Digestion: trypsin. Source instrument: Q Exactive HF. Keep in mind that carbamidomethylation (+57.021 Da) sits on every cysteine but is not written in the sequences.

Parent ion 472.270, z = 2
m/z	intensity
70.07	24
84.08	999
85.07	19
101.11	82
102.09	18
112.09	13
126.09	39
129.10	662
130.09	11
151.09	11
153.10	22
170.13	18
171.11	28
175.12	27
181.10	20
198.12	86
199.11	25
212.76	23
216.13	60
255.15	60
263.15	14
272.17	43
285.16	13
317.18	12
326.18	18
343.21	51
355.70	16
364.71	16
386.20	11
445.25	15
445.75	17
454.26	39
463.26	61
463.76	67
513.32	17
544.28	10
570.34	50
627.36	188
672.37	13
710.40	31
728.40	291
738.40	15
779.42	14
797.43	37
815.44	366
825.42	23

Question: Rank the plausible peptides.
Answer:
1. KSTGGK[Acetyl]APR (99%)

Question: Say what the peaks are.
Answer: P immonium (70.07) | K-NH3 immonium (84.08) | a1 (101.11) | R-NH3 immonium (112.09) | K(ac)-NH3 immonium (126.09) | y1 (175.12) | b2-H2O (198.12) | b2-NH3 (199.11) | b2 (216.13) | y2-NH3 (255.15) | y2 (272.17) | internal-GGK[Acetyl] (285.16) | b3 (317.18) | y3-NH3 (326.18) | y3 (343.21) | y7-H2O++ (355.70) | y7++ (364.71) | internal-TGGK[Acetyl] (386.20) | prec-H2O++ (463.26) | prec-NH3++ (463.76) | y4 (513.32) | y5 (570.34) | y6 (627.36) | b7 (672.37) | y7-H2O (710.40) | y7 (728.40) | y8-H2O (797.43) | y8 (815.44)

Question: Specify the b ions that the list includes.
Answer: b2, b3 and b7.

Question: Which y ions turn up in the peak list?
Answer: y1, y2, y3, y4, y5, y6, y7 and y8.